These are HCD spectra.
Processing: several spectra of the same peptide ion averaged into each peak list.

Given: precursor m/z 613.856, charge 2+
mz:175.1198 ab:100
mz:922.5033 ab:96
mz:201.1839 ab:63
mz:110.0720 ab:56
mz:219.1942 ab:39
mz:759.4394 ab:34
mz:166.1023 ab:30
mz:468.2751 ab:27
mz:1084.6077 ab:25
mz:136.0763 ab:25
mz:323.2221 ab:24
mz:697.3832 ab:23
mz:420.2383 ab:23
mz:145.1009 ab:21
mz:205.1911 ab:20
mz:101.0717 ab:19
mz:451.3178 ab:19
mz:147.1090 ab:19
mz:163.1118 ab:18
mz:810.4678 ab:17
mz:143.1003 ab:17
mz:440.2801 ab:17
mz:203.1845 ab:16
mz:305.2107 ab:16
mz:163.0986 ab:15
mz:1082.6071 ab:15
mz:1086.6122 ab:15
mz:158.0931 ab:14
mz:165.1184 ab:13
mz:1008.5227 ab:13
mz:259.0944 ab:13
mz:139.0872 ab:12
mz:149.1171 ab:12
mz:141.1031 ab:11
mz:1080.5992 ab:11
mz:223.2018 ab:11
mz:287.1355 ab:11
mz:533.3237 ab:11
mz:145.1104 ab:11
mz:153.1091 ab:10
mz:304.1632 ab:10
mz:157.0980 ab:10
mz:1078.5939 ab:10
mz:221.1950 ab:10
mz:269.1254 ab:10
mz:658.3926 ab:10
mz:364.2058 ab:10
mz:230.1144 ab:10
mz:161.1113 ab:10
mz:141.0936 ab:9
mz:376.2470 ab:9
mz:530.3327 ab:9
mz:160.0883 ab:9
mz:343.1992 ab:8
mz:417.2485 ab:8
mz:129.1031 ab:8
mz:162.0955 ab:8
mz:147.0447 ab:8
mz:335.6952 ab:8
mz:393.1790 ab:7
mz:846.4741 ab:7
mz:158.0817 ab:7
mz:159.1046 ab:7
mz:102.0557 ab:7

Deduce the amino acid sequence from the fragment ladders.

With m/z 613.856 and charge 2+, the precursor has a neutral mass of 1225.697 Da.

y ions read from the C-terminal end; the starting point is water plus a proton (19.018):
y1 175.1198: +156.1020 = R
y2 304.1632: +129.0434 = E
y3 417.2485: +113.0853 = L/I
y4 530.3327: +113.0842 = L/I
y5 658.3926: +128.0599 = Q
y6 759.4394: +101.0468 = T
Last y ion to MH+: 467.27 = Y with the terminal +304.21

The b ladder begins at 1.007 (a proton) and is read from the N-terminus:
b1 468.2751: +467.2678 = Y with the terminal +304.21
b3 697.3832: +229.1081 = possibly Q + T (order not shown)
b4 810.4678: +113.0846 = L/I
Step from the last b ion to MH+ less water: 398.23 = a gap of unknown composition

The matched peptide is [+304.2054]-YTQLIER, calculated mass 1225.697 Da. The mass differences alone cannot distinguish L from I.

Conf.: 99%
Assignments: y1 (175.1198), y6 (759.4394), b1 (468.2751), immonium Y (136.0763), b3 (697.3832), immonium Q (101.0717), b4 (810.4678), a1 (440.2801), intact tag (305.2107), y1-NH3 (158.0931), y2-NH3 (287.1355), y2 (304.1632), y5 (658.3926), y4 (530.3327), internal TQL (343.1992), y3 (417.2485), immonium E (102.0557)